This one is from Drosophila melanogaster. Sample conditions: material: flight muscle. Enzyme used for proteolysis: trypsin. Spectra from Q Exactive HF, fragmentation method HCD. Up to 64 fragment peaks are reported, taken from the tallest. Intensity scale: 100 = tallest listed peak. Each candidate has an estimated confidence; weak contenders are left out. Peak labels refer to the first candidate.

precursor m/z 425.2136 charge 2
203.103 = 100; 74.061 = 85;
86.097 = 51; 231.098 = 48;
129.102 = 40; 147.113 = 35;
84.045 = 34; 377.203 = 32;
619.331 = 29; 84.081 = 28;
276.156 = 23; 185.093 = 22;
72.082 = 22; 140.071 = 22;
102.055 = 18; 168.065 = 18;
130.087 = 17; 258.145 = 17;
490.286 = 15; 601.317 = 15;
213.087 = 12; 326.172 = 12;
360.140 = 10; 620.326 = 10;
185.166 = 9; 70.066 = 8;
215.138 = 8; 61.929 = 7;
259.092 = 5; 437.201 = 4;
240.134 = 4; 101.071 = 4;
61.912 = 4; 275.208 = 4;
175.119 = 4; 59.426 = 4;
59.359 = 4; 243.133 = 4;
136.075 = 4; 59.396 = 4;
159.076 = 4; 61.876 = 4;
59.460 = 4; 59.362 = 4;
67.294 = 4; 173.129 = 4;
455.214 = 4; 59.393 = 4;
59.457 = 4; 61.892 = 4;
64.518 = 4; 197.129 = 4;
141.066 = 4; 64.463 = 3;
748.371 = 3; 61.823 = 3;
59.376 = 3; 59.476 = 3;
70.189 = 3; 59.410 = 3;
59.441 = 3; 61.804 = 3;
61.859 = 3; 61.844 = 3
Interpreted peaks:
ion	m/z
y1+ +K	147.113
y2+ +E	276.156
y3+ +T	377.203
y4+ +L	490.286
y5+ +E	619.331
y6+ +E	748.371
b2+ +TE	231.098
b3+ +E	360.140
y1-H2O+	129.102
y1-NH3+	130.087
y2-H2O+	258.145
y5-H2O+	601.317
b2-H2O+	213.087
b4-H2O+	455.214
a1+	74.061
a2+	203.103
internal LT-H2O	197.129
internal LT	215.138
internal EL	243.133
internal EE	259.092
imm(E-H2O)	84.045
imm(K-NH3)	84.081
imm(L/I)	86.097
imm(E)	102.055
Possible sequences:
1. TEELTEK - almost certain
Mass error: -0.1 ppm
Matched intensity: 72%
Bond coverage: 6 of 6
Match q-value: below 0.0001
Source protein: T-complex protein 1 subunit gamma (CCT3, P48605)
Species: Drosophila melanogaster
Observed mass: 848.413 Da
Residues whose order the peaks leave open: none